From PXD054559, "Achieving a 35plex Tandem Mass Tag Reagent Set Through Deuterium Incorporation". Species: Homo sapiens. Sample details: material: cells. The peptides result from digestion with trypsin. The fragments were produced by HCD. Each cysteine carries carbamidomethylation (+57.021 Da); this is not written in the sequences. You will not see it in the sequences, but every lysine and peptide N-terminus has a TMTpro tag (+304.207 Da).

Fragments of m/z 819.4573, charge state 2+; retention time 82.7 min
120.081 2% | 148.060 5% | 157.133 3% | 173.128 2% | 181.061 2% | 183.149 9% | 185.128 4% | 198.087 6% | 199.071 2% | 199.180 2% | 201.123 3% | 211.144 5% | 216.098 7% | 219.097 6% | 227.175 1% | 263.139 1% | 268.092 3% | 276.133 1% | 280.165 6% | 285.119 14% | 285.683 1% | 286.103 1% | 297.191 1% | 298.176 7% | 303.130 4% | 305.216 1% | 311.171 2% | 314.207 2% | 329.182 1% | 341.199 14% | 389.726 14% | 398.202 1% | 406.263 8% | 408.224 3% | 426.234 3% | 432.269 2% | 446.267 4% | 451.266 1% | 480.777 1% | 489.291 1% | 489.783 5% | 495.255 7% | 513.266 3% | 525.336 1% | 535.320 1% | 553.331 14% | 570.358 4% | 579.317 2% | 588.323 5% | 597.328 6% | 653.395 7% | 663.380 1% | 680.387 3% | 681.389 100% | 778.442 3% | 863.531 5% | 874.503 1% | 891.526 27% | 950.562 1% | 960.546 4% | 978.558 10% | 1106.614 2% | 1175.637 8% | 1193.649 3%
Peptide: TFQPLSQSLLAE
Estimated confidence: confident
Mods: only the fixed ones
Chemical formula: C68[13C]7H121N15[15N]2O23
Monoisotopic mass: 1636.8997 Da
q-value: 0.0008
Protein match: Pentatricopeptide repeat-containing protein 2, mitochondrial (PTCD2, Q8WV60)
Taxon: Homo sapiens
Ions assigned: 148.060 -> y1 +E, 219.097 -> y2 +A, 406.263 -> b1 +T, 553.331 -> b2 +F, 681.389 -> b3 +Q, 778.442 -> b4 +P, 891.526 -> b5 +L, 978.558 -> b6 +S, 1106.614 -> b7 +Q, 1193.649 -> b8 +S, 535.320 -> b2-18, 663.380 -> b3-18, 874.503 -> b5-17, 960.546 -> b6-18, 1175.637 -> b8-18, 525.336 -> a2, 653.395 -> a3, 863.531 -> a5, 950.562 -> a6, 157.133 -> internal LA-28, 173.128 -> internal LS-28, 183.149 -> internal PL-28, 185.128 -> internal LA, 198.087 -> internal SQ-18, 199.180 -> internal LL-28, 201.123 -> internal LS, 211.144 -> internal PL, 216.098 -> internal SQ, 227.175 -> internal LL, 276.133 -> internal FQ, 280.165 -> internal PLS-18, 285.119 -> internal SQS-18, 298.176 -> internal PLS, 303.130 -> internal SQS, 311.171 -> internal LSQ-18, 314.207 -> internal SLL, 329.182 -> internal LSQ, 426.234 -> internal QPLS, 513.266 -> internal PLSQS, 120.081 -> immonium F, 305.216 -> cleaved tag